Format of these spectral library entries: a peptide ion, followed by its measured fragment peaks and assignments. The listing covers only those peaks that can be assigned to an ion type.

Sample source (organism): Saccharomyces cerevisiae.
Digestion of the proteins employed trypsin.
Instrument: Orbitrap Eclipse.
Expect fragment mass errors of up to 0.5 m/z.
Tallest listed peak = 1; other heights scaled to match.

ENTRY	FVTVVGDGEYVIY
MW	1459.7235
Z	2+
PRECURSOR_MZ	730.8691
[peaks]
295.1 0.166 = y2
429.1 0.082 = b4-H2O
447.3 0.060 = b4
518.2 0.050 = a5
603.3 0.095 = b6
915.4 0.264 = y8
916.4 0.071 = y8 M+1
1014.5 0.136 = y9
1113.6 0.034 = y10
1166.6 1.000 = b11
1279.7 0.276 = b12
1280.7 0.098 = b12 M+1
Chance of being right: 98%